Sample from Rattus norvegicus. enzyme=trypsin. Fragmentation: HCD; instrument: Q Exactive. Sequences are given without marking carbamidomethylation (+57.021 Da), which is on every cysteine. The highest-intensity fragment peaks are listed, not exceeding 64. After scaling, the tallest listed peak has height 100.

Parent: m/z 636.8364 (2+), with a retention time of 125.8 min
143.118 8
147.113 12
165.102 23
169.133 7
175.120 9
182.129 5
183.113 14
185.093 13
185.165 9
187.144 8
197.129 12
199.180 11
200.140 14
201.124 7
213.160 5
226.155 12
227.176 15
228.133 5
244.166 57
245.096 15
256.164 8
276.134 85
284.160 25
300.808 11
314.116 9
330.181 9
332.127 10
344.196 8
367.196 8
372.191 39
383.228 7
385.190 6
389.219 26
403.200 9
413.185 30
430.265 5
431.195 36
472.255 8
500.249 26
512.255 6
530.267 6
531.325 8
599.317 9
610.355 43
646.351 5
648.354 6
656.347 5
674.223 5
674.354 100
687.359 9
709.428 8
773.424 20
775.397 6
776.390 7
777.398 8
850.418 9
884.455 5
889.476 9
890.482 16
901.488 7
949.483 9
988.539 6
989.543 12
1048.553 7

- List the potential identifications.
  [Gln->pyro-Glu]-QLFQVPM[Oxidation]SVPK 99%

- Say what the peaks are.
  147.11 y(1) | 197.13 a(2) | 226.16 y(2)-H2O | 244.17 y(2) | 284.16 internal-SVP | 314.12 internal-PM[Oxidation]S-H2O | 332.13 internal-PM[Oxidation]S | 344.20 a(3) | 372.19 b(3) | 389.22 internal-LFQ | 430.27 y(4) | 431.20 internal-VPM[Oxidation]S | 472.26 a(4) | 500.25 b(4) | 599.32 b(5) | 610.36 y(6)-CH4SO | 656.35 y(6)-H2O | 674.35 y(6) | 709.43 y(7)-CH4SO | 773.42 y(7) | 884.46 y(8)-NH3 | 901.49 y(8) | 1048.55 y(9)